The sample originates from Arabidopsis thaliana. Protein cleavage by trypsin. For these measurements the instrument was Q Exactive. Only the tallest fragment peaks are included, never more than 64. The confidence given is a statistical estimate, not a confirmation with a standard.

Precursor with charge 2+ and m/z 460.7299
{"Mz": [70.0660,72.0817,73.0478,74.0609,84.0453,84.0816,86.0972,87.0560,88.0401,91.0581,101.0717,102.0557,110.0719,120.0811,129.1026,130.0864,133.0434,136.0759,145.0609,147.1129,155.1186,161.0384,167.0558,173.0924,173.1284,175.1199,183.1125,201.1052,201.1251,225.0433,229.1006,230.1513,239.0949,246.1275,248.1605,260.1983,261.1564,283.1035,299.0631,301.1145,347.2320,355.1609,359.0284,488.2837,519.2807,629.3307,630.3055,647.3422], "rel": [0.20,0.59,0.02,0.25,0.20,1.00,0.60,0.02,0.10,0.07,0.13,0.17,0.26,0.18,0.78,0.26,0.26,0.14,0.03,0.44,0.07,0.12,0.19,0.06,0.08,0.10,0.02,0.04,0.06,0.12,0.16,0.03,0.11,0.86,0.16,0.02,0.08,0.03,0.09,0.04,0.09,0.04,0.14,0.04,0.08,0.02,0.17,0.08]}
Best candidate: C[+57.0215]IQGDVTK
Confidence: firm, 99%
PTMs: carbamidomethylation on C1 | Precursor error: +2.1 ppm | Share of listed intensity explained: 72% | Bonds covered: 5 of 7 | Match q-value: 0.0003 | Measured neutral mass: 919.445 Da | Stretches of unproven order: C1-I2, G4-D5
Fragment assignments: K-NH3 immonium at 84.0816; a2 at 246.1275; y1-H2O at 129.1026; L/I immonium at 86.0972; V immonium at 72.0817; y1 at 147.1129; a1 at 133.0434; y1-NH3 at 130.0864; T immonium at 74.0609; Q-NH3 immonium at 84.0453; y6-NH3 at 630.3055; y2 at 248.1605; Q immonium at 101.0717; D immonium at 88.0401; y3 at 347.2320; y5 at 519.2807; y6 at 647.3422; internal-VT-CO at 173.1284; internal-VT at 201.1251; internal-QGD at 301.1145; y2-H2O at 230.1513; y6-H2O at 629.3307; internal-VT-H2O at 183.1125